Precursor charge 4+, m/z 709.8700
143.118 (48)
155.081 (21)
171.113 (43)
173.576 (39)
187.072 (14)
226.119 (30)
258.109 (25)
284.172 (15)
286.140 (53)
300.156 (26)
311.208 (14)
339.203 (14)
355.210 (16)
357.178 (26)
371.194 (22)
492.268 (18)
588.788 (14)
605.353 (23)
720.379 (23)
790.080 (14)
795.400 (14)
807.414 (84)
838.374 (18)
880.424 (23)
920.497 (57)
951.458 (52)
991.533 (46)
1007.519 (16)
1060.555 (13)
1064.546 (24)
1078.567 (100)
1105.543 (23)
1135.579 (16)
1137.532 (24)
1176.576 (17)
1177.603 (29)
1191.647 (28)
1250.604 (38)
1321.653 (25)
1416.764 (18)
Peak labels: y2 284.172; y3 355.210; y4 492.268; y5 605.353; y6 720.379; y7 807.414; y8 920.497; y9 991.533; y10 1078.567; y11 1191.647; y14 1416.764; b2 171.113; b3 286.140; b4 357.178; y10-H2O 1060.555; a2 143.118; PG internal 155.081; AD internal 187.072; PGA internal 226.119; ADA internal 258.109; DAL internal 300.156; LPGA internal 339.203; ADAL internal 371.194
Assignment: VADALASAAGHLDDLPGALSALSDLHAHK (99%)
Molecular formula: C123H198N36O41
Calculated monoisotopic mass: 2835.4515 Da
Precursor mass error: -0.2 ppm
Backbone bonds with an ion: 14 of 28
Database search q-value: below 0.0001
Residues the ladder does not order: V1-A2, L5-L15, P16-A18, H28-K29

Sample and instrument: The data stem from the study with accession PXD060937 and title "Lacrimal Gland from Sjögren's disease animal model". organism=Mus musculus. The sample: material: lacrimal gland; strain: BALB/c; health: healthy control; time: 38 weeks of age; extract: urea lysate, S-Trap tryptic digest. Digestion: trypsin. These are HCD spectra acquired on Orbitrap Fusion ETD.